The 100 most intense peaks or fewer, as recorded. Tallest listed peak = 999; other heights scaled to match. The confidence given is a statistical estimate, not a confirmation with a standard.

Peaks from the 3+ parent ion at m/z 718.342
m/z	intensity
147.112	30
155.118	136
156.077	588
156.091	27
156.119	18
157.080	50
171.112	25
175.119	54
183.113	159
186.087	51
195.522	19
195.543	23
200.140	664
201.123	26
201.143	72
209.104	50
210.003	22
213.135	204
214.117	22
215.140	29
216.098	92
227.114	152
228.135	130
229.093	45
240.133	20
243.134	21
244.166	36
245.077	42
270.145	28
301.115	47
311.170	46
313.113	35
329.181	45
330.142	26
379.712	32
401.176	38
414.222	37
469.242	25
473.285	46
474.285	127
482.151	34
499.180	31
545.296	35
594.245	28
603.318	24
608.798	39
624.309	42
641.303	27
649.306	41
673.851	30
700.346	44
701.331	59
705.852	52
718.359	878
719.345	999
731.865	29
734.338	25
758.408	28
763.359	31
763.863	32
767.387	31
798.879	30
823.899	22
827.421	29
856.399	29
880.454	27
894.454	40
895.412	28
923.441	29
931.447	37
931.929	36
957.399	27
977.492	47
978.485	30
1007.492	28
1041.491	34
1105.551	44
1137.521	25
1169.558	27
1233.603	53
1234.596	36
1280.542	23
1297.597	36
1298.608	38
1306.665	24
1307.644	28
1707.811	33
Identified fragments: 156.08 y1; 227.11 y2; 624.31 y6; 894.45 y8; 1041.49 y9; 1169.56 y10; 1297.60 y11; 649.31 y11^2; 705.85 y12^2; 763.36 y13^2; 798.88 y14^2; 228.14 b2; 329.18 b3; 209.10 y2-H2O; 977.49 y9-CH4SO; 1105.55 y10-CH4SO; 1233.60 y11-CH4SO; 673.85 y12-CH4SO^2; 311.17 b3-H2O; 200.14 a2; 171.11 int VA; 186.09 int NA; 214.12 int NV; 215.14 int IT; 216.10 int TN; 229.09 int NN; 301.12 int NAD; 330.14 int TNN; 401.18 int TNNA; 469.24 int PSNVA; 157.08 y1 M+1; 201.14 a2 M+1; 763.86 y13^2 M+1; 1234.60 y11-CH4SO M+1; 1298.61 y11 M+1
Likeliest peptide: NITNNADIQQM[+15.9949]NRPSNVAH
How sure: 99%
Monoisotopic mass: 2152.0080 Da | Share of listed intensity explained: 42% | Bond coverage: 12 of 18 | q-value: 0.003 | Protein: PAX-interacting protein 1 (PAXIP1, Q6ZW49) | Residues: 340-358 | Observed mass: 2152.004 Da

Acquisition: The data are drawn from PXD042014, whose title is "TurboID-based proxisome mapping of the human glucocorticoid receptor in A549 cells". The specimen is from Homo sapiens. Digestion was done with trypsin. The instrument was Q Exactive HF, and the fragmentation method was HCD.